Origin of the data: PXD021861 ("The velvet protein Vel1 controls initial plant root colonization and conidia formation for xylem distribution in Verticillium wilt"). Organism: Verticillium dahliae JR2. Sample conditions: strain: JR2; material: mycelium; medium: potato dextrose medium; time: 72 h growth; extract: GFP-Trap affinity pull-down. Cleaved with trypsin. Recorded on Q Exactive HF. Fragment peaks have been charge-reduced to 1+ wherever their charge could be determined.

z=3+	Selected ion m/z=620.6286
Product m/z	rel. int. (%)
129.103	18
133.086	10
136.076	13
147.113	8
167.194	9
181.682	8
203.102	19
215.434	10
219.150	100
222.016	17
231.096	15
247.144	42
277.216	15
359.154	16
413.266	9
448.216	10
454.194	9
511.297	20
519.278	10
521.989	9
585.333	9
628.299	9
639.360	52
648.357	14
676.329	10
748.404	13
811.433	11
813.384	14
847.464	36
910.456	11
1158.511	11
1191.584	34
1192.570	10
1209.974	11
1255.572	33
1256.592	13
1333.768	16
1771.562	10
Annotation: 147.113 y1, 511.297 y4, 648.357 y5, 628.299 y10²⁺, 247.144 b2, 129.103 y1-H2O, 1191.584 y10-CH4SO, 219.150 a2, 359.154 int. TEQ
Match: VFTEQPSM[Oxidation]EFHHQVK
ID confidence: 0.90
Lower-ranked matches: none in contention
Modified residues: oxidation on M8 | Theoretical neutral mass: 1858.8672 Da | Precursor error: -1.7 ppm | Backbone bonds with an ion: 5 of 14 | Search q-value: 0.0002